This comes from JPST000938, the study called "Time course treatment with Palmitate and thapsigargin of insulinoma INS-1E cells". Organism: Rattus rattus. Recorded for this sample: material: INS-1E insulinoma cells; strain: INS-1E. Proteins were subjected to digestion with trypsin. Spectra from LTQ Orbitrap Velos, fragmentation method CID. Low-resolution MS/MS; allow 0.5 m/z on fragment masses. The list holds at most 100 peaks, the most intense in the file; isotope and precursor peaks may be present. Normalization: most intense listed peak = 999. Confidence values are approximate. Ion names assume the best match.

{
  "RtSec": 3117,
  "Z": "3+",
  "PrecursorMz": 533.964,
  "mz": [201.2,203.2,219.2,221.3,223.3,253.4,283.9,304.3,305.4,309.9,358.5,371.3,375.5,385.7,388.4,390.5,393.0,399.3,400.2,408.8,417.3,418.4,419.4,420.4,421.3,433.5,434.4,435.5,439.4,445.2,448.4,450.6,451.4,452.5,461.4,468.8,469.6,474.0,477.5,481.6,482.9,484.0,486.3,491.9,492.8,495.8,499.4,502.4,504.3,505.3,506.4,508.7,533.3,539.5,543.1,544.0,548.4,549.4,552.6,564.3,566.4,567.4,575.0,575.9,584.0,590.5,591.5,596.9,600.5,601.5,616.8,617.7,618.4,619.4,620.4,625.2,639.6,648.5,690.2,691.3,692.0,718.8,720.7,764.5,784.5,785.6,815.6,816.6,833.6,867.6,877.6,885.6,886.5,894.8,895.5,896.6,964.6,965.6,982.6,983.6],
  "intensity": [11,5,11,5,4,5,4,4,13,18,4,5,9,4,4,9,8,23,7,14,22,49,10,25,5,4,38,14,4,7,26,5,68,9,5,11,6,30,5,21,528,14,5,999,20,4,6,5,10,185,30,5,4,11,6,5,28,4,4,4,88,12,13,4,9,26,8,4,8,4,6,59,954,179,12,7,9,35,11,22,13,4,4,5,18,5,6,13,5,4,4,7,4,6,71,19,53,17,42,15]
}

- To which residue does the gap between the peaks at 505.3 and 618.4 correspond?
  Taking the difference yields 113.1, in agreement with leucine or isoleucine (L/I), residue mass 113.1.

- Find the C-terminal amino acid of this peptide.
  It is lysine (K).

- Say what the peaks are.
  451.4: y(1) +K(itraq8), 566.4: y(2) +D, 982.6: y(5) +PTW(diox), 491.9: y(5)++, 505.3: b(2) +(itraq8)-EA, 618.4: b(3) +L, 964.6: y(5)-H2O, 482.9: y(5)-H2O++, 590.5: a(3), 452.5: y(1) 13C, 506.4: b(2) 13C, 567.4: y(2) 13C, 619.4: b(3) 13C, 965.6: y(5)-H2O 13C, 983.6: y(5) 13C

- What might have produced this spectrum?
  #1 (itraq8)-EALPTW(diox)DK(itraq8) - very likely

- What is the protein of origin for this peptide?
  COP9 signalosome complex subunit 4 (Cops4, Q68FS2, Rattus norvegicus), residues 365 to 372.

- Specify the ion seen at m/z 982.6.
  The m/z 982.6 peak is y(5), meaning the last 5 residues (PTWDK), charge 1+.

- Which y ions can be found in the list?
  y1, y2 and y5.

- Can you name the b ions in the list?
  b2 and b3.